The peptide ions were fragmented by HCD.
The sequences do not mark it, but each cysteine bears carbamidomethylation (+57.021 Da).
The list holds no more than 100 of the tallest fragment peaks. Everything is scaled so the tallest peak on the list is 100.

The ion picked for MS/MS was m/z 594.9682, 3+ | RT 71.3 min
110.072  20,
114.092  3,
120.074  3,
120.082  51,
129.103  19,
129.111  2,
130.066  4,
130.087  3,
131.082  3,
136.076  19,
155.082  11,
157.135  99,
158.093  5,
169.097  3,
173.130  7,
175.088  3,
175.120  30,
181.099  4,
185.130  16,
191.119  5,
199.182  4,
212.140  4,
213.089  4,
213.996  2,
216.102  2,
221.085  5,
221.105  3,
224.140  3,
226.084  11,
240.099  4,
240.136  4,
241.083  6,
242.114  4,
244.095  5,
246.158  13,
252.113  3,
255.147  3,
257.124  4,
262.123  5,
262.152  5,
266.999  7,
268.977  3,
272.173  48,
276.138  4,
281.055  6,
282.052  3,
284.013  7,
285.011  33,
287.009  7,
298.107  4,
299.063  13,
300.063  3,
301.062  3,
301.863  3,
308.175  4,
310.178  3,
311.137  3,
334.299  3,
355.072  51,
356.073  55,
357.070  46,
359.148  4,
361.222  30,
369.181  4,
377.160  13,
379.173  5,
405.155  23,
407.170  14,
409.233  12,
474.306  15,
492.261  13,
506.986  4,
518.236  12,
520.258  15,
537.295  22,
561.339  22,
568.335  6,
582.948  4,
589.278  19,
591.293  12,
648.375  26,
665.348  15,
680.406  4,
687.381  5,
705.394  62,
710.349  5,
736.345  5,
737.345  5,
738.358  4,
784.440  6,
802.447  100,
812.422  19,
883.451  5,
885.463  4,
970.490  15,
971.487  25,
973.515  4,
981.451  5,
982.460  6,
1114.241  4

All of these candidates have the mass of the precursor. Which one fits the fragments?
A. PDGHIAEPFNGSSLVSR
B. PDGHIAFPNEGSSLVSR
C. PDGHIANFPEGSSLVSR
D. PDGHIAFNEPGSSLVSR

D, namely PDGHIAFNEPGSSLVSR. Matched b and y ions by option: 11 for A, 12 for B, 11 for C and 14 for D.

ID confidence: confident, 99%
Ion assignments: 110.072 = imm. H; 120.082 = imm. F; 158.093 = y1-NH3; 175.120 = y1; 213.089 = b2; 242.114 = a3; 262.152 = y2; 308.175 = int(GHI); 361.222 = y3; 379.173 = a4; 407.170 = b4; 474.306 = y4; 492.261 = a5; 520.258 = b5; 561.339 = y5; 591.293 = b6; 648.375 = y6; 687.381 = y7-H2O; 705.394 = y7; 738.358 = b7; 784.440 = y8-H2O; 802.447 = y8; 981.451 = b9; 982.460 = b9 isotope